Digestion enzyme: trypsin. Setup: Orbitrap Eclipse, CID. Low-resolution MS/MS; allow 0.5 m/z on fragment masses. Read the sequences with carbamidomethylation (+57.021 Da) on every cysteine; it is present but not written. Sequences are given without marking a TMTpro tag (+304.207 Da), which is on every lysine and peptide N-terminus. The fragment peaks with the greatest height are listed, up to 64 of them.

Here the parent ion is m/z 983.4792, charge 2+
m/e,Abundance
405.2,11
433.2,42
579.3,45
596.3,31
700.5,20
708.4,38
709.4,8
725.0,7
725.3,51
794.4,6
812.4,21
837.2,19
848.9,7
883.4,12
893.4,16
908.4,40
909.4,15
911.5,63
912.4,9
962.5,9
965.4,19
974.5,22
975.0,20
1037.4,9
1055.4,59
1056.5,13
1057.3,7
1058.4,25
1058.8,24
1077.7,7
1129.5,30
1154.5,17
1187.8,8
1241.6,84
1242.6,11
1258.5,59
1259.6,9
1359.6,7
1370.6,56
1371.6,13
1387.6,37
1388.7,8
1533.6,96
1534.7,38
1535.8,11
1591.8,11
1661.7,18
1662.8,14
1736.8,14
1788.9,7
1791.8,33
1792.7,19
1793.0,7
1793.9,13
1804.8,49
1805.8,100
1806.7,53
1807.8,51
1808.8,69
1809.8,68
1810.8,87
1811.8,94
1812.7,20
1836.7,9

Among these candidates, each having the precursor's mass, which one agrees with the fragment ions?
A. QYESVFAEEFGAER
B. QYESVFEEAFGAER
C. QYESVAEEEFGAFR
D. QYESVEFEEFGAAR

QYESVFAEEFGAER, choice A. Matched b and y fragment ions: 21 for A, 19 for B, 11 for C and 12 for D.

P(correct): 0.99
Explained peaks:
| m/z | ion |
|---|---|
| 579.3 | y5+ |
| 708.4 | y6+ |
| 837.2 | y7+ |
| 908.4 | y8+ |
| 1055.4 | y9+ |
| 1154.5 | y10+ |
| 1241.6 | y11+ |
| 1370.6 | y12+ |
| 1533.6 | y13+ |
| 433.2 | b1+ |
| 596.3 | b2+ |
| 725.3 | b3+ |
| 812.4 | b4+ |
| 911.5 | b5+ |
| 1058.4 | b6+ |
| 1129.5 | b7+ |
| 1258.5 | b8+ |
| 1387.6 | b9+ |
| 1591.8 | b11+ |
| 1791.8 | b13+ |
| 1037.4 | y9-H2O+ |
| 794.4 | b4-H2O+ |
| 893.4 | b5-H2O+ |
| 405.2 | a1+ |
| 883.4 | a5+ |
| 1359.6 | a9+ |
| 974.5 | p-H2O++ |
| 709.4 | y6+ isotope |
| 909.4 | y8+ isotope |
| 912.4 | b5+ isotope |
| 1056.5 | y9+ isotope |
| 1242.6 | y11+ isotope |
| 1259.6 | b8+ isotope |
| 1371.6 | y12+ isotope |
| 1388.7 | b9+ isotope |
| 1792.7 | b13+ isotope |